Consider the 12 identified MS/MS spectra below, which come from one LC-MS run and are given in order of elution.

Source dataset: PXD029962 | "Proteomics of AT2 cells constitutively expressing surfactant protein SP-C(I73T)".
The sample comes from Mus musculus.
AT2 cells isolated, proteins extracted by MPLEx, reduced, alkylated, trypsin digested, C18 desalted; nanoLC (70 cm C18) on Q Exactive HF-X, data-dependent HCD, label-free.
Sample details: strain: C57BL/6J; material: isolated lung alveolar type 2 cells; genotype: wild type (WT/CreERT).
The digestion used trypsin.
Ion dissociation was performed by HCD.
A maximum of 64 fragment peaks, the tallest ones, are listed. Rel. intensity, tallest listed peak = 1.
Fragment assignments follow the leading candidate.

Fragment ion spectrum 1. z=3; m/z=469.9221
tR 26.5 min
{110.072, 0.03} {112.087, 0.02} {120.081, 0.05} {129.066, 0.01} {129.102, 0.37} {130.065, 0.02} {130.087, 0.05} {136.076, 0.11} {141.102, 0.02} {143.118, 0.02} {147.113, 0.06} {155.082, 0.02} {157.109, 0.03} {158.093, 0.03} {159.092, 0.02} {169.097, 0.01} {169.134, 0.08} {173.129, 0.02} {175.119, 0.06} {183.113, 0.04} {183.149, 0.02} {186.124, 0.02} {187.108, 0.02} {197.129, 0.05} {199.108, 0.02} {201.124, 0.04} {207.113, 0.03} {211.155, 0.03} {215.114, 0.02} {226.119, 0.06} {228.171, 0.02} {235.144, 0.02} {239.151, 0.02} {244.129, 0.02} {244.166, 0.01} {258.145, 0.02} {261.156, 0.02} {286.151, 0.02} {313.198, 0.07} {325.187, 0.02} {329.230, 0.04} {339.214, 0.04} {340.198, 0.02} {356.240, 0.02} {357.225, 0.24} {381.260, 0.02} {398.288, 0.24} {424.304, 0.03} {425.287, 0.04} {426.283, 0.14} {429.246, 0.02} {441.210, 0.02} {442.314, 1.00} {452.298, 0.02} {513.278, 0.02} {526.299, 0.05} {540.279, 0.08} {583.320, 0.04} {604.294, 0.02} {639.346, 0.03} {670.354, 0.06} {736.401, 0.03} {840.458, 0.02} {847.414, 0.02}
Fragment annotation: {"imm. F": 120.081, "y1-H2O": 129.102, "y1-NH3": 130.087, "y1": 147.113, "b2": 228.171, "y2-H2O": 258.145, "y5": 604.294, "y7": 847.414}
Hits:
#1 VKVSFDKDVNEK	90%

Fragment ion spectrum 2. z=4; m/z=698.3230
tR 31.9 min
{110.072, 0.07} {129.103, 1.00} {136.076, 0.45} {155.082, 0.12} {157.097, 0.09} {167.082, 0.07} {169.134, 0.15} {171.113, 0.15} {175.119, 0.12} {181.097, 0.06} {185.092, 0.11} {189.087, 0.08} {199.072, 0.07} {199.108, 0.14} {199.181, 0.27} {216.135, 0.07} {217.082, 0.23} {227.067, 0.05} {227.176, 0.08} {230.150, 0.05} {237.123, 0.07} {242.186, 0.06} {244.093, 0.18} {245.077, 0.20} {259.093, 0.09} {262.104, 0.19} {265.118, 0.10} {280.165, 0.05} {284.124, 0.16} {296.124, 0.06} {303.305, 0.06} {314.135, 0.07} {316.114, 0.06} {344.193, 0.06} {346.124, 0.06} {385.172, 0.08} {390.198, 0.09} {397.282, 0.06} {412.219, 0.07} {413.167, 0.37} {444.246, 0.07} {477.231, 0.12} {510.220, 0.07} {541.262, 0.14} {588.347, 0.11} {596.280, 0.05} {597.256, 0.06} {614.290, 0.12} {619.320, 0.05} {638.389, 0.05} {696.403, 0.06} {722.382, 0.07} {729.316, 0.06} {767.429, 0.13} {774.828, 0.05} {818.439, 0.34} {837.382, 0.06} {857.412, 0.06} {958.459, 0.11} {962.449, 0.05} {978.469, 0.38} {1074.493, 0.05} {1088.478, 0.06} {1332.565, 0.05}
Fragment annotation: {"imm. H": 110.072, "imm. Y": 136.076, "b3-H2O²⁺": 169.134, "a2": 199.181, "b2": 227.176, "y2-H2O": 244.093, "y2-NH3": 245.077, "y2": 262.104, "int. PGE": 284.124, "int. EPS-H2O": 296.124, "int. EPS": 314.135, "int. GEE": 316.114, "int. SKQ": 344.193, "int. TDE": 346.124, "y3": 390.198, "int. KPGE": 412.219, "int. PGEE": 413.167, "y4": 477.231, "int. PGEEP": 510.220, "y5-H2O": 596.280, "int. PGEEPS": 597.256, "y5": 614.290, "b6": 638.389, "y6": 729.316, "b7": 767.429, "y7": 857.412, "y8": 958.459}
Hits:
#1 LLKPGEEPSEYTDEEDTKDHSKQD	90%

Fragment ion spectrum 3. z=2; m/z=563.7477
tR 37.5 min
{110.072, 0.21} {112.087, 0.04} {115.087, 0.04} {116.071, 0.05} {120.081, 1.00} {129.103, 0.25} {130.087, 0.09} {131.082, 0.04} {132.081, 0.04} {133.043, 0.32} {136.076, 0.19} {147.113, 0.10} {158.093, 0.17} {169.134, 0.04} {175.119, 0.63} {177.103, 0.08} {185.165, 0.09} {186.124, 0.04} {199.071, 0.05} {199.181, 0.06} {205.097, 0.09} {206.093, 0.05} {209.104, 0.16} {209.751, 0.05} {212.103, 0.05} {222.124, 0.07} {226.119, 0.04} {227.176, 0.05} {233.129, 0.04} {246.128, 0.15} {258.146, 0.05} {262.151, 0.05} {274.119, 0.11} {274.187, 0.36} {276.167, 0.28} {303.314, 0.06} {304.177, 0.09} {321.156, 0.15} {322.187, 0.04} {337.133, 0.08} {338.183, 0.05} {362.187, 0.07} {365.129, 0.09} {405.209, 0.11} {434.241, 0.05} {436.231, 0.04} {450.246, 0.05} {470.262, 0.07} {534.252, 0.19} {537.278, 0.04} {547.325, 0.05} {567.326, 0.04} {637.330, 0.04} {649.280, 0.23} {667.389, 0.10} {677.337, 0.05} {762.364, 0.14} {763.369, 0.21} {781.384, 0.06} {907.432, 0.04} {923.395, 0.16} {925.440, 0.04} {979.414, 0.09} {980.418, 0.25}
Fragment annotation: {"imm. R-NH3": 112.087, "imm. F": 120.081, "imm. C(cam)": 133.043, "y1-NH3": 158.093, "y1": 175.119, "a2": 177.103, "b2": 205.097, "y2": 276.167, "a3": 337.133, "b3": 365.129, "y3": 405.209, "y4": 534.252, "y5": 649.280, "y6": 762.364, "y8": 979.414}
Hits:
#1 FGC(+57.02)LDEETR	99%

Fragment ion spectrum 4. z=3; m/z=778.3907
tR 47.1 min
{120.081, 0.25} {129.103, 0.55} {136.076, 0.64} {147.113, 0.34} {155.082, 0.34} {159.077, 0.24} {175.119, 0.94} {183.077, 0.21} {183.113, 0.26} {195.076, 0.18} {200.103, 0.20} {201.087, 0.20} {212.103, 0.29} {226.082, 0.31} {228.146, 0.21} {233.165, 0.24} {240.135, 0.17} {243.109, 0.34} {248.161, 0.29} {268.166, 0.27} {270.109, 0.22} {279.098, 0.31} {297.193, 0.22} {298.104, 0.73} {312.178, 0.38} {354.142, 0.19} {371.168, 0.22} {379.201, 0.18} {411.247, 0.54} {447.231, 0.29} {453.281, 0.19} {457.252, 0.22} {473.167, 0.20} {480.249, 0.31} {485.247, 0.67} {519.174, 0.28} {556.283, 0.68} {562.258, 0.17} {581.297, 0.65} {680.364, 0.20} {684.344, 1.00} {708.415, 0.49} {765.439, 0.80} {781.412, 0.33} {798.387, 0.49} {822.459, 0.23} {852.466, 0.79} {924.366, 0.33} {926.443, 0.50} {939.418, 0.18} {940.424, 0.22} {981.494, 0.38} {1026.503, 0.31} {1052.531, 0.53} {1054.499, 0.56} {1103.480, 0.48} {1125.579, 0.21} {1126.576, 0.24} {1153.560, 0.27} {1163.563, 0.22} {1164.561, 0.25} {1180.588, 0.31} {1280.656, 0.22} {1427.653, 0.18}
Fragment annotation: {"y1-H2O": 129.103, "y1": 147.113, "b2": 228.146, "y2": 248.161, "int. QNQ": 371.168, "y3": 379.201, "a4": 457.252, "y4": 480.249, "b4": 485.247, "b5": 556.283, "y5": 581.297, "y6": 680.364, "b6": 684.344, "y7": 781.412, "b7": 798.387, "b8": 926.443, "y9": 981.494, "a9": 1026.503, "y10": 1052.531, "b9": 1054.499, "y11-NH3": 1163.563, "y11-NH3 iso1": 1164.561, "y11": 1180.588}
Hits:
#1 ARQEAQNQQVQAEATVTTMTK	99%

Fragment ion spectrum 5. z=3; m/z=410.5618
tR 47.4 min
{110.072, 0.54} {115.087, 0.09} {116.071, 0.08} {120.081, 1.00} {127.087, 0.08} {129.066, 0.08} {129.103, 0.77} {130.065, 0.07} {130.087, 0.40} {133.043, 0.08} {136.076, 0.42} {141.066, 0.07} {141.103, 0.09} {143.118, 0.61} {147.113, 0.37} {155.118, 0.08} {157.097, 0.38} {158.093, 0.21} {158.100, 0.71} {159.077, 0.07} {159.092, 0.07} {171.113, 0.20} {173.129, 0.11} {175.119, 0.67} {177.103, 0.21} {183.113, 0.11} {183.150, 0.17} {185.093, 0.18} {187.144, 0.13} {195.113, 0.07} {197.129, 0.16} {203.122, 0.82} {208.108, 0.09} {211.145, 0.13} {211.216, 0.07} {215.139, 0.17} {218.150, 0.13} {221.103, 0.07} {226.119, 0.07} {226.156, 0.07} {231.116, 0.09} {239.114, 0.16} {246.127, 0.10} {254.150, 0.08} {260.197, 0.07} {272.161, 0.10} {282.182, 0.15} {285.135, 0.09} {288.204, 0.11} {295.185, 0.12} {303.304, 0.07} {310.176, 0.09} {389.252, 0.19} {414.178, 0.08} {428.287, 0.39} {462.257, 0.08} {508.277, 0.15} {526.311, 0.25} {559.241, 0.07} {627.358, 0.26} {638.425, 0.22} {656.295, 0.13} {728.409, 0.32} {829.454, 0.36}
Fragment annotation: {"imm. H": 110.072, "y1-NH3": 158.093, "y1": 175.119, "a2": 203.122, "b2": 231.116, "int. GLT-H2O": 254.150, "int. GLT": 272.161, "y2": 288.204, "y3": 389.252, "y4": 526.311, "y5": 627.358, "y6": 728.409, "y7": 829.454}
Hits:
#1 MVGLTTTHTLR	99%

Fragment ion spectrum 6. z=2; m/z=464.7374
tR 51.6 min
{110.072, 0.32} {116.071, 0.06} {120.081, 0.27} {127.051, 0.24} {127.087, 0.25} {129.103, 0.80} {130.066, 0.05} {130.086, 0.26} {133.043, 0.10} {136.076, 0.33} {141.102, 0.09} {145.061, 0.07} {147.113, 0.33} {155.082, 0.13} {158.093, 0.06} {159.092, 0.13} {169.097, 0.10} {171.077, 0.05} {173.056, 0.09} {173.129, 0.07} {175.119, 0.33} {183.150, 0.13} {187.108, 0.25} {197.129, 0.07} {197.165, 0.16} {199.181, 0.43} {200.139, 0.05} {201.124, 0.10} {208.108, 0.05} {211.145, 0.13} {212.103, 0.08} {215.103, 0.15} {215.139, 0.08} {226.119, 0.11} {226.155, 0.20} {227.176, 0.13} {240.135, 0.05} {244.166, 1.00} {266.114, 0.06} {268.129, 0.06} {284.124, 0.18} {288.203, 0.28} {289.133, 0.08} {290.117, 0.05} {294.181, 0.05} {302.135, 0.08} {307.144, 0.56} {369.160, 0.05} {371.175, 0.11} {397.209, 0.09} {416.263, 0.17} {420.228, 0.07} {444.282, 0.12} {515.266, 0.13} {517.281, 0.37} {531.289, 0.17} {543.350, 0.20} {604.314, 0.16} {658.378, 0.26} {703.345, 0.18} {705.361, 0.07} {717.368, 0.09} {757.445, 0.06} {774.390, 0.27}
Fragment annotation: {"a2": 127.087, "b2": 155.082, "y1-NH3": 158.093, "imm. W": 159.092, "y1": 175.119, "b3": 212.103, "y3": 416.263, "y4": 531.289, "y5": 717.368, "y6": 774.390}
Hits:
#1 GPGWDLQR	90%

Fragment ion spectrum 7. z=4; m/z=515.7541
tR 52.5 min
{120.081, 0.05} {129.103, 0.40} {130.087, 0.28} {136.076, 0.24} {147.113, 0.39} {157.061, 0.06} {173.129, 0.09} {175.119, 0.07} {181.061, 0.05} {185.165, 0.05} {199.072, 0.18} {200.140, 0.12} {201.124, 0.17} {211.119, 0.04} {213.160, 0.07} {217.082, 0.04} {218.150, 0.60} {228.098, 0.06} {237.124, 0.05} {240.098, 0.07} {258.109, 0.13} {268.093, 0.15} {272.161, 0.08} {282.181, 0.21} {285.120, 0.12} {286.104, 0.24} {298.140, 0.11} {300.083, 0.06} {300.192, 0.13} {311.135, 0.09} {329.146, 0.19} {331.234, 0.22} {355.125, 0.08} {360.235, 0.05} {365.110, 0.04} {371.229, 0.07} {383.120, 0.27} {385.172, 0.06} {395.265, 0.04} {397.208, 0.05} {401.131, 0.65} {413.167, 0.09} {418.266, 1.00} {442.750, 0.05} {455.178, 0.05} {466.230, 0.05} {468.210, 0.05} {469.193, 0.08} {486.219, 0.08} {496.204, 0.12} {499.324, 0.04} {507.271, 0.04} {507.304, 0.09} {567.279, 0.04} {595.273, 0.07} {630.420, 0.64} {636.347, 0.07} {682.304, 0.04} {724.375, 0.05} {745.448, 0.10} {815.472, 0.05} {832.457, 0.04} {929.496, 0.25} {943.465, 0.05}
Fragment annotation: {"imm. F": 120.081, "imm. Y": 136.076, "y1": 175.119, "b2-NH3": 211.119, "y3": 360.235, "y4": 507.304, "y5": 636.347, "b7": 724.375, "y8": 943.465}
Hits:
#1 ARLPNGDTYEGSYEFGKR	90%

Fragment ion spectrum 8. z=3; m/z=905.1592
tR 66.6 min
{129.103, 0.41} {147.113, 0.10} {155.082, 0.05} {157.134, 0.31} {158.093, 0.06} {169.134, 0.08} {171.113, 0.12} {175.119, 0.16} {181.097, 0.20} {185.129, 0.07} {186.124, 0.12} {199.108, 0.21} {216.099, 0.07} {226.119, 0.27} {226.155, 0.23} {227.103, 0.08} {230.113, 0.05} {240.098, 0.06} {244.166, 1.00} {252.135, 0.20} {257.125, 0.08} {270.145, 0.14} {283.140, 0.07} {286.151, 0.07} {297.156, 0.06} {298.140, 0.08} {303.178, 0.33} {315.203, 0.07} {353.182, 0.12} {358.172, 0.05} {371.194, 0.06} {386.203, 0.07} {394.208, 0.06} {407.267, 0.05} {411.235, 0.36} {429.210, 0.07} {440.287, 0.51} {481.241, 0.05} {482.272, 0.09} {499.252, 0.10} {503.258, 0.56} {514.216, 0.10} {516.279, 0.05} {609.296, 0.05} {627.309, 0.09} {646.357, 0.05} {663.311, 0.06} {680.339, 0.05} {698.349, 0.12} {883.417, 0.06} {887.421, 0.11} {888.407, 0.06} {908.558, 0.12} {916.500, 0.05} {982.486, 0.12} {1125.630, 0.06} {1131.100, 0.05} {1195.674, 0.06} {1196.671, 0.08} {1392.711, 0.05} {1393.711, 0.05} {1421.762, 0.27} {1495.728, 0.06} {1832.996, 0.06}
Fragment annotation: {"y1-H2O": 129.103, "y1": 147.113, "a2": 157.134, "b2": 185.129, "y2-H2O": 226.155, "y2": 244.166, "int. PTA-H2O": 252.135, "int. PTA": 270.145, "int. PQG": 283.140, "int. QAP": 297.156, "int. PEA": 298.140, "int. TQQ": 358.172, "int. PTAT": 371.194, "int. PQGK": 411.235, "int. ATQQ": 429.210, "y4": 440.287, "int. PTATQ": 499.252, "int. PEATD": 514.216, "int. PTATQQ": 627.309, "y8": 908.558, "y17²⁺": 916.500, "y11": 1195.674, "y11 iso1": 1196.671, "y13": 1421.762}
Hits:
#1 ALPTATQQAPQGKPEATDIQQVPVPK	90%

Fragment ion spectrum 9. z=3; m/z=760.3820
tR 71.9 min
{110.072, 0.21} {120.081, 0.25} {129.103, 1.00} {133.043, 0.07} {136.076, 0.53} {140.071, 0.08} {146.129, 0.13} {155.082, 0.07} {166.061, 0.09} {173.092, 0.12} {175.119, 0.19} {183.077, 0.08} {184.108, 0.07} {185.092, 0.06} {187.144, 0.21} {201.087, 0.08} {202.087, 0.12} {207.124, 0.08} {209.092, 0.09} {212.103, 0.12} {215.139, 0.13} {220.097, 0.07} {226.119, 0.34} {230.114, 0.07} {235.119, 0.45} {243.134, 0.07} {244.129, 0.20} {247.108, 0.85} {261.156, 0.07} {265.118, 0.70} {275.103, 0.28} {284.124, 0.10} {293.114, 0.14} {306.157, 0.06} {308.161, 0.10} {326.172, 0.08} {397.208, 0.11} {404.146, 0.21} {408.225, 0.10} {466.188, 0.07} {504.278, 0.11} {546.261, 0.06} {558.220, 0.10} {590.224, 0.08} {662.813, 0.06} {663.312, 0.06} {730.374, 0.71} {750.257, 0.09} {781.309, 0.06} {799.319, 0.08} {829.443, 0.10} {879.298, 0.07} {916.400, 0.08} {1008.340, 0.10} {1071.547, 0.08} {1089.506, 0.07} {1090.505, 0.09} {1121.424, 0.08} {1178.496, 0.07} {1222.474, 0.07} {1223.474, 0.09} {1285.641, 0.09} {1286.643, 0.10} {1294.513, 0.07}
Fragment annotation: {"imm. H": 110.072, "y1": 175.119, "b2-H2O": 212.103, "b2": 230.114, "y4-NH3²⁺": 244.129, "y5-H2O²⁺": 308.161, "b3-NH3": 326.172, "b4-NH3": 397.208, "y4": 504.278, "b11-H2O²⁺": 546.261, "y6": 730.374, "y7": 829.443, "y9": 1071.547, "y11": 1285.641, "y11 iso1": 1286.643}
Hits:
#1 QTLAATDGHVDVNQVPETLDR	90%

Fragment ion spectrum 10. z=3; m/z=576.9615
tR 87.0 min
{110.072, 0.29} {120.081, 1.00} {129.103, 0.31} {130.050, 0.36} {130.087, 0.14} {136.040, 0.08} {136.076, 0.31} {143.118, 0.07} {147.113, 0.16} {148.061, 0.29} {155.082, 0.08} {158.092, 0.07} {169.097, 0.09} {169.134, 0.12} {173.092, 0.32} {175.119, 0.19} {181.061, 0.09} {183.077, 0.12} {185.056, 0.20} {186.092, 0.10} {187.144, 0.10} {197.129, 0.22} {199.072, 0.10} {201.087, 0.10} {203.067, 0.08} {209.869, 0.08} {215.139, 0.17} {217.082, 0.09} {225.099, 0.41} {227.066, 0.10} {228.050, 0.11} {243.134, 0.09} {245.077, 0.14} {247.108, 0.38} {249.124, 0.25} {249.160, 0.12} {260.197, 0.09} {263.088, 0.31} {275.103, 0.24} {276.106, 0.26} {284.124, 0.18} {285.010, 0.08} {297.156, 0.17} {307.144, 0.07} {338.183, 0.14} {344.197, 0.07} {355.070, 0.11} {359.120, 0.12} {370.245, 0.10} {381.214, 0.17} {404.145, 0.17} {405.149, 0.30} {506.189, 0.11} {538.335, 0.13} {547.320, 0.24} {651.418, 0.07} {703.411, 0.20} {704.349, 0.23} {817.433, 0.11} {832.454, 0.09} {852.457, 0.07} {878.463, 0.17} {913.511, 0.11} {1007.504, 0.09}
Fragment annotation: {"imm. H": 110.072, "y1-H2O": 130.050, "y1": 148.061, "b2": 225.099, "y2-H2O": 245.077, "y2": 263.088, "b3": 338.183, "b8": 852.457}
Hits:
#1 SHLTDKGILTSALEDE	90%

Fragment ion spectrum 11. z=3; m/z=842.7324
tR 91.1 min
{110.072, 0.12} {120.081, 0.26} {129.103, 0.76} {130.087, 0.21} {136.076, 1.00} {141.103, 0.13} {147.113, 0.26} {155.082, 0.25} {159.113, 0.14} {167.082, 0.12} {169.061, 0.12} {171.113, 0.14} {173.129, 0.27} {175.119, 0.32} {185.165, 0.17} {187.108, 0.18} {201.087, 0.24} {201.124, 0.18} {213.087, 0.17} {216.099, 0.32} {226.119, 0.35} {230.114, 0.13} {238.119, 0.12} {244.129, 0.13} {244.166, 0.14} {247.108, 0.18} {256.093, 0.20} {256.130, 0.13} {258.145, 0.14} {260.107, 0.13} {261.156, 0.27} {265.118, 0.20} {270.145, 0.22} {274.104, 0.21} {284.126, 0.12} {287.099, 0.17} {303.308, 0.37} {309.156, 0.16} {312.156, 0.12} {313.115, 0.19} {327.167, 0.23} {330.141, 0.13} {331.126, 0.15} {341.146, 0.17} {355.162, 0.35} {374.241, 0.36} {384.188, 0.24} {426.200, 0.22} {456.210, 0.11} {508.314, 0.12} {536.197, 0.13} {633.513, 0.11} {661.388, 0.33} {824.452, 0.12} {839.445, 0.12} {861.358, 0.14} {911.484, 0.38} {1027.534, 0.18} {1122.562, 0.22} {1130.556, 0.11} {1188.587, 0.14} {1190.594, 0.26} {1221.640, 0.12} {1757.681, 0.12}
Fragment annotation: {"y1-H2O": 129.103, "y1-NH3": 130.087, "imm. Y": 136.076, "y1": 147.113, "b2-H2O": 169.061, "y2-NH3": 244.129, "y4²⁺": 244.166, "b3-H2O": 256.093, "int. SVA": 258.145, "y2": 261.156, "b3": 274.104, "int. TND-H2O": 313.115, "int. SQN": 330.141, "int. TND": 331.126, "b4-H2O": 355.162, "y3": 374.241, "b5-H2O": 426.200, "y6": 661.388, "y7": 824.452, "b9": 861.358, "y8": 911.484, "y10": 1188.587}
Hits:
#1 EGSVASTNDYVSQNYSYSSILNK	90%

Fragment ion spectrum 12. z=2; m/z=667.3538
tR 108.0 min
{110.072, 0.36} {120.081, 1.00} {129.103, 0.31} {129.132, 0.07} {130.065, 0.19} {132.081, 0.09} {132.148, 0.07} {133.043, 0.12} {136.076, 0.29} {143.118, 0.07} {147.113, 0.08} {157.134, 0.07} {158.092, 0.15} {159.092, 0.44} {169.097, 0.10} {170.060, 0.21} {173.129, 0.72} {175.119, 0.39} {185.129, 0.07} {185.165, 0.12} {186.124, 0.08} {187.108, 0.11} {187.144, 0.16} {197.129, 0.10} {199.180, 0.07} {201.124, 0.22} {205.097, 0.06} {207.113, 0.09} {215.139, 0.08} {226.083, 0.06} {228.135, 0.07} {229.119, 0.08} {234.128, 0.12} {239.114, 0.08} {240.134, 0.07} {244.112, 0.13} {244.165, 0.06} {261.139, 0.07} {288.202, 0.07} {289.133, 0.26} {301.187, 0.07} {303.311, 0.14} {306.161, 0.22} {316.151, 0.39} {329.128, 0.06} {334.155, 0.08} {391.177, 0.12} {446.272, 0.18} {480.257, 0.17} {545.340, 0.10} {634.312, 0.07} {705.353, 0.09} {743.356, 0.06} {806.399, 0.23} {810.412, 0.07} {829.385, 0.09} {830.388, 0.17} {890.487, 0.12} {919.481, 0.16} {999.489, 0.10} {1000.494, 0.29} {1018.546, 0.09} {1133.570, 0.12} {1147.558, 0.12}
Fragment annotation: {"imm. C(cam)": 133.043, "y1-NH3": 158.092, "imm. W": 159.092, "a2": 173.129, "y1": 175.119, "b2": 201.124, "b3": 316.151, "y4": 634.312, "y5": 705.353, "y6": 806.399, "y7": 919.481, "y8": 1018.546, "y9": 1133.570}
Hits:
#1 SLDVLTAWLC(+57.02)R	98%